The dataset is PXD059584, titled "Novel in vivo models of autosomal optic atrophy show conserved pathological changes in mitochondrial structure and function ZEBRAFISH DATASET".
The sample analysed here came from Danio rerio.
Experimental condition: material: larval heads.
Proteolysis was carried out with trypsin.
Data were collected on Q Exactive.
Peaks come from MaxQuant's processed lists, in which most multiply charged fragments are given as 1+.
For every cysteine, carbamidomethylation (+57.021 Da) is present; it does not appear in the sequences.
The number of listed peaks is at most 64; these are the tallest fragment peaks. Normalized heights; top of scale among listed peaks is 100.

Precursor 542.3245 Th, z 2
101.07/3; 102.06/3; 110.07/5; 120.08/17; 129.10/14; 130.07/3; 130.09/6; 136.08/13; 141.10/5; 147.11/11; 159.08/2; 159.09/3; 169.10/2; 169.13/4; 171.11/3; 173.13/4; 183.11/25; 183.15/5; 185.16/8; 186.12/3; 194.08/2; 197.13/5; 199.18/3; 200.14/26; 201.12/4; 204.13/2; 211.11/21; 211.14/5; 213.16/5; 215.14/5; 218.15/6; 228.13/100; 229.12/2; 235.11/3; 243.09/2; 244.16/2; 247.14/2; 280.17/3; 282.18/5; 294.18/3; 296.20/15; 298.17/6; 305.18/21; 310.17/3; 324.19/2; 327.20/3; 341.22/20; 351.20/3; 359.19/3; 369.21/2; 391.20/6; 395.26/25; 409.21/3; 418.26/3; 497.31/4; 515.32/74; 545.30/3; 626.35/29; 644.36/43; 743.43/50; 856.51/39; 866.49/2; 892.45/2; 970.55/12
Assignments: 102.06 imm E, 129.10 y1-H2O, 130.09 y1-NH3, 147.11 y1, 159.08 int(SA), 183.15 int(PL-CO), 185.16 int(LV-CO), 200.14 a2, 201.12 y2-NH3, 211.11 b2-NH3, 211.14 int(PL), 213.16 int(LV), 218.15 y2, 228.13 b2, 229.12 int(VE), 280.17 int(PLS-H2O), 298.17 int(PLS), 305.18 y3, 324.19 b3-NH3, 327.20 int(NLV), 341.22 b3, 369.21 int(PLSA), 418.26 y4, 497.31 y5-H2O, 515.32 y5, 626.35 y6-H2O, 644.36 y6, 743.43 y7, 856.51 y8, 866.49 b8, 970.55 y9
Best match: LNLVEPLSAK
ID confidence: very high, 99%
Mods: none
Formula: C49H86N12O15
Theoretical neutral mass: 1082.6336 Da
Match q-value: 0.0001
From protein: Apolipoprotein Bb, tandem duplicate 1 isoform X1 (apobb.1, A0A8M2B7H0)
Location: 2868-2877
Species: Danio rerio
Measured neutral mass: 1082.634 Da
Residues the ladder does not order: none